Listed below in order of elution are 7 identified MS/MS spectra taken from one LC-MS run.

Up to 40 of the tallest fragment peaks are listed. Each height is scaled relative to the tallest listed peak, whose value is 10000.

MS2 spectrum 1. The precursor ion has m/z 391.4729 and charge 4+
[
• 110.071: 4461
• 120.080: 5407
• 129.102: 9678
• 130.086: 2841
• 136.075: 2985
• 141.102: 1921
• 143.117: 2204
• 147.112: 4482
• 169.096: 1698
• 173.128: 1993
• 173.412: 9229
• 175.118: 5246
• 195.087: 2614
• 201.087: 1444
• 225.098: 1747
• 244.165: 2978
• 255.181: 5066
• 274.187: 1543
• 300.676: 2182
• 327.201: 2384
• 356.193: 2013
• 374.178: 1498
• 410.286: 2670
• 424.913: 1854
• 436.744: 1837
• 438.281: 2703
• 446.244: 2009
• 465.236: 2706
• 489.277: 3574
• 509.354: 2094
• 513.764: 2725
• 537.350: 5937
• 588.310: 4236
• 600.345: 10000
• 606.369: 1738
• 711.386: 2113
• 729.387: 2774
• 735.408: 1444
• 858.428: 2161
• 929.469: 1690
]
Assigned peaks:
129.102	y1-18
130.086	y1-17
143.117	a2
147.112	y1
300.676	y5(2+)
356.193	y6-18(2+)
438.281	int(ARPL)
465.236	y8(2+)
509.354	a5
513.764	y9(2+)
537.350	b5
600.345	y5
729.387	y6
858.428	y7
929.469	y8
Peptide call: VARPLPAEEPERAK
Reliability: high, 90%
PTMs: none | Theoretical neutral mass: 1561.8576 Da | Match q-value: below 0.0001 | Protein: DNA (cytosine-5)-methyltransferase 1 (DNMT1, P26358) | Order not fixed by the main ion series: V1-L5, P10-A13

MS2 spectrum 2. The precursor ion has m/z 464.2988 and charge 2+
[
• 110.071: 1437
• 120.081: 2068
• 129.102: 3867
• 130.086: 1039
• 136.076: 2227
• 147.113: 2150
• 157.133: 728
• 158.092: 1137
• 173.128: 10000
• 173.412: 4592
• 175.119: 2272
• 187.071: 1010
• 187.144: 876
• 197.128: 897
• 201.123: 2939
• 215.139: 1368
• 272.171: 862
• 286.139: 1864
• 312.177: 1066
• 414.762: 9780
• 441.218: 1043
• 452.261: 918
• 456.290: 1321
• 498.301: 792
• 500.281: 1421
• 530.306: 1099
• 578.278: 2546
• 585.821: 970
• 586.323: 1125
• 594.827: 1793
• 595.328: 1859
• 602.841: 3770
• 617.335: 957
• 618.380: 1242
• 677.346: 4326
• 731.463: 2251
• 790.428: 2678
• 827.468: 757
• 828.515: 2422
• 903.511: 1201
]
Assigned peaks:
129.102	y1-18
130.086	y1-17
147.113	y1
173.128	a2
201.123	b2
414.762	y8(2+)
828.515	y8
Peptide call: VTGLTVPLK
Reliability: high, 90%
PTMs: none | Theoretical neutral mass: 926.5801 Da | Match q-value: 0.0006 | Protein: Tetratricopeptide repeat protein 16 (TTC16, Q8NEE8) | Order not fixed by the main ion series: G3-L8

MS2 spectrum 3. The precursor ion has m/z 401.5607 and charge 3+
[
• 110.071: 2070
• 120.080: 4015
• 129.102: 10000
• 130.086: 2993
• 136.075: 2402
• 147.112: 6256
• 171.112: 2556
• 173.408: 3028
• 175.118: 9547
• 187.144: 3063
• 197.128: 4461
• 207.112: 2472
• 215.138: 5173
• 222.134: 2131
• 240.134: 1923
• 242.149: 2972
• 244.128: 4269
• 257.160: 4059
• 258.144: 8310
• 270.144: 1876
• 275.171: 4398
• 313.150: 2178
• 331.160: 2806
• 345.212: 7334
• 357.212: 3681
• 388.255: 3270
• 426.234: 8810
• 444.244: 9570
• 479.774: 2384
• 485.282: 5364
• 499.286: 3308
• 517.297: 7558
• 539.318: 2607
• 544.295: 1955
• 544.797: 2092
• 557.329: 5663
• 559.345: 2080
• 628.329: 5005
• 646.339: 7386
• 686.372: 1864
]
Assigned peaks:
129.102	y1-18
130.086	y1-17
147.112	y1
242.149	int(IQ)
244.128	b2
257.160	y2-18
258.144	y2-17
275.171	y2
357.212	b3
388.255	y3
426.234	b4-18
444.244	b4
499.286	y4-18
517.297	y4
539.318	b5-18
557.329	b5
628.329	y5-18
646.339	y5
686.372	b6
Peptide call: KDLSLEEIQK
Reliability: very high, 99%
PTMs: none | Theoretical neutral mass: 1201.6554 Da | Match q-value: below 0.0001 | Order not fixed by the main ion series: K1-D2

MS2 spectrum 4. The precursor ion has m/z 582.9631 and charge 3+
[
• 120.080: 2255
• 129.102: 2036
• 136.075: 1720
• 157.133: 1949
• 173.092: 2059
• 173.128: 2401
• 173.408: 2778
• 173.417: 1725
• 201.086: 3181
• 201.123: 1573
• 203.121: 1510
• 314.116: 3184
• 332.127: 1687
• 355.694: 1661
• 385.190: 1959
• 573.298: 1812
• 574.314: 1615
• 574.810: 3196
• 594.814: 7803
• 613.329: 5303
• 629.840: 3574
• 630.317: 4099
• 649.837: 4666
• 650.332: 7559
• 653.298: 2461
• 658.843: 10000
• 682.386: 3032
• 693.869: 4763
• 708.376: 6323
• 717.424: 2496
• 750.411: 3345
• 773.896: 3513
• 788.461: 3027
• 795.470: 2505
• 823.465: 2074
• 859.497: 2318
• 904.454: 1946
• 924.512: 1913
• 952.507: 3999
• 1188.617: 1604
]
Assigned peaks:
129.102	y1-18
173.092	a2
201.086	b2
314.116	b3-18
332.127	b3
594.814	y11(2+)
649.837	y12-18(2+)
650.332	y12-17(2+)
658.843	y12(2+)
708.376	y13(2+)
717.424	y6
773.896	y14(2+)
788.461	y7
859.497	y8
1188.617	y11
Peptide call: EAMVQAEEAAAEITRK
Reliability: high, 90%
PTMs: none | Theoretical neutral mass: 1745.8618 Da | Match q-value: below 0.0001 | Protein: Nucleolar protein 56 (NOP56, O00567) | Order not fixed by the main ion series: E1-A2, A6-E8, A11-K16

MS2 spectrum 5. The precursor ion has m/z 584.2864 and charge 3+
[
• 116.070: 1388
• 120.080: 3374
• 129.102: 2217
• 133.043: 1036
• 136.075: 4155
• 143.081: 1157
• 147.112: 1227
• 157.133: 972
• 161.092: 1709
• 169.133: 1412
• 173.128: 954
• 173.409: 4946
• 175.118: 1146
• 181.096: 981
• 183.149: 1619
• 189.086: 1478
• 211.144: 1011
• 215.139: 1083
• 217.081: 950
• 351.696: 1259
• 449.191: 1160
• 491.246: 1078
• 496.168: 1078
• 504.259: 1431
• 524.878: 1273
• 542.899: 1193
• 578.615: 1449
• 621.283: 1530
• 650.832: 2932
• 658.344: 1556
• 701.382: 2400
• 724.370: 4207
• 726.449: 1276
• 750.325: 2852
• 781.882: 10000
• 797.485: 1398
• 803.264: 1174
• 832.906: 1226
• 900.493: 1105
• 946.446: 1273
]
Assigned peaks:
120.080	imm(F)
136.075	imm(Y)
161.092	a2
175.118	y1
189.086	b2
217.081	int(TD)
650.832	y10(2+)
724.370	y11(2+)
781.882	y12(2+)
Peptide call: STDFTSRDYYINIR
Reliability: high, 90%
PTMs: none | Theoretical neutral mass: 1749.8322 Da | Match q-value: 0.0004 | Protein: ATP-dependent RNA helicase DHX15 (DHX15, O43143) | Order not fixed by the main ion series: S1-T2, T5-I13

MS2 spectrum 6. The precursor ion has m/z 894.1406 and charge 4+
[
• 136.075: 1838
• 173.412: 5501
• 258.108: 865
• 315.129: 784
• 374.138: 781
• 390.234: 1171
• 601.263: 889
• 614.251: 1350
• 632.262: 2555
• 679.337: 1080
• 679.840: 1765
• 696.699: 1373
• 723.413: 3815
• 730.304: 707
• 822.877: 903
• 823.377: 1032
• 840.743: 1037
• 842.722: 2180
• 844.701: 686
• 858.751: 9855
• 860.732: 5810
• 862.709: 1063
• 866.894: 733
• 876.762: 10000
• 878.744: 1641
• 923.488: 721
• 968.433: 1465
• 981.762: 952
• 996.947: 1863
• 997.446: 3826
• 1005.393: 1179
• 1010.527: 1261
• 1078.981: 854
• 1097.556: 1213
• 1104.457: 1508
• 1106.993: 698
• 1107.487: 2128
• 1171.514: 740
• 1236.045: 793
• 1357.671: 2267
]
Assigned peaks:
136.075	imm(Y)
315.129	int(QEG)
374.138	int(PM(ox)E)
390.234	y4
601.263	int(PM(ox)EVQ)
614.251	b7-18
632.262	b7
679.337	y13(2+)
679.840	y13(2+) iso1
723.413	y7
730.304	int(PM(ox)EVQE)
822.877	y16(2+)
823.377	y16(2+) iso1
923.488	y9
968.433	y19(2+)
996.947	y20(2+)
997.446	y20(2+) iso1
1005.393	b10
1010.527	y10
1097.556	y11
1104.457	b11
1106.993	y22(2+)
1171.514	y23(2+)
1357.671	y13
Peptide call: QGSGSSQPM(ox)EVQEGYGFGSGDDPYSSAEPHVSGVK
Reliability: high, 90%
PTMs: oxidation on M9 | Theoretical neutral mass: 3572.5274 Da | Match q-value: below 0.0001 | Protein: Transcription intermediary factor 1-beta (TRIM28, Q13263) | Order not fixed by the main ion series: Q1-Q7, P8-E10, G14-Y15, F17-S19, G20-D22, P23-Y24, A27-E28, P29-V31, S32-K35

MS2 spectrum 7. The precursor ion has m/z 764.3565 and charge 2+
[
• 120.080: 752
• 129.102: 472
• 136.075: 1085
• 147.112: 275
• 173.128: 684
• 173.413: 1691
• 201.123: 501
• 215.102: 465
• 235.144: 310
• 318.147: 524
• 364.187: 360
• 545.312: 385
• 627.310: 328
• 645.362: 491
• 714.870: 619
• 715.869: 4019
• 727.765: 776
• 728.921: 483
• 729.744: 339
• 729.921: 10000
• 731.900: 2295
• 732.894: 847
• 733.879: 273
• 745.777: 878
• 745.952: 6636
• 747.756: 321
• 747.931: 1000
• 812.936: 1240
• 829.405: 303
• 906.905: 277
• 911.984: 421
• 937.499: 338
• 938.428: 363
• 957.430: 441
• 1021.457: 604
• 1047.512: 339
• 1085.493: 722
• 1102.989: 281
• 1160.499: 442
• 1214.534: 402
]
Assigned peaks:
120.080	imm(F)
129.102	y1-18
136.075	imm(Y)
147.112	y1
215.102	b2
545.312	y5
938.428	y8
1085.493	y9
1214.534	y10
Peptide call: VDVEFDYDGPLMK
Reliability: high, 90%
PTMs: none | Theoretical neutral mass: 1526.6963 Da | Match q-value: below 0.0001 | Protein: 4-aminobutyrate aminotransferase, mitochondrial (ABAT, P80404) | Order not fixed by the main ion series: V1-D2, D6-D8, G9-M12

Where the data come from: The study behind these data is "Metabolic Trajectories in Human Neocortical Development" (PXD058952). Sample origin: Homo sapiens. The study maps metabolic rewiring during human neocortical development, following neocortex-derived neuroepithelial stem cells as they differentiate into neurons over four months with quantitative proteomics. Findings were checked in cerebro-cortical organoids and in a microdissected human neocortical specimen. The peptides come from proteins digested with trypsin. Mass spectrometer: Orbitrap Fusion. Fragmentation method: HCD.